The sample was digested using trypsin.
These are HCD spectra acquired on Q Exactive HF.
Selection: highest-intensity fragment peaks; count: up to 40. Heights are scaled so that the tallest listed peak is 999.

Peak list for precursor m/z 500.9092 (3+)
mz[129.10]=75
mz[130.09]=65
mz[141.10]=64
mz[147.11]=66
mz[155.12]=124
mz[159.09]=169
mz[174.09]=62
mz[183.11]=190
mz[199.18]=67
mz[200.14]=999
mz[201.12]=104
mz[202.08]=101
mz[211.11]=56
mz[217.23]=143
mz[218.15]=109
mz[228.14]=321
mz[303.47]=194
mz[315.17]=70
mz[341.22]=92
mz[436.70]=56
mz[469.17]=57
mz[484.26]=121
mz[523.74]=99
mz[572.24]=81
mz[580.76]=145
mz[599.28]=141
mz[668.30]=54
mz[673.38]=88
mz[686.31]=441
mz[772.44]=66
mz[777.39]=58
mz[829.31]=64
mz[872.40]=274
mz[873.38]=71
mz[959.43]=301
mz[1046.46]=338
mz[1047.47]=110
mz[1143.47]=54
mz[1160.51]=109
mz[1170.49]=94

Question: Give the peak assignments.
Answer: 147.11 y(1) +K, 218.15 y(2) +A, 484.26 y(4) +HE, 599.28 y(5) +D, 686.31 y(6) +S, 872.40 y(7) +W, 436.70 y(7) 2+, 959.43 y(8) +S, 1046.46 y(9) +S, 523.74 y(9) 2+, 1160.51 y(10) +N, 580.76 y(10) 2+, 228.14 b(2) +NL, 341.22 b(3) +I, 129.10 y(1)-H2O, 130.09 y(1)-NH3, 201.12 y(2)-NH3, 668.30 y(6)-H2O, 1143.47 y(10)-NH3, 572.24 y(10)-NH3 2+, 211.11 b(2)-NH3, 200.14 a(2), 174.09 int NS-CO, 202.08 int NS, 315.17 int INS, 469.17 int SDHE, 159.09 Imm-W

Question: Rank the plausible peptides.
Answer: NLINSSWSDHEAK - 0.99

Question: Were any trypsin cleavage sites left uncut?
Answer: Missed cleavages: none.

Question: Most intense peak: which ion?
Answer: The ion a(2) accounts for m/z 200.14: the first 2 residues (NL), charge 1+, minus CO.

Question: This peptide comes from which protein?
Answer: GH01576p (msk, Q86NK4), residues 64 to 76.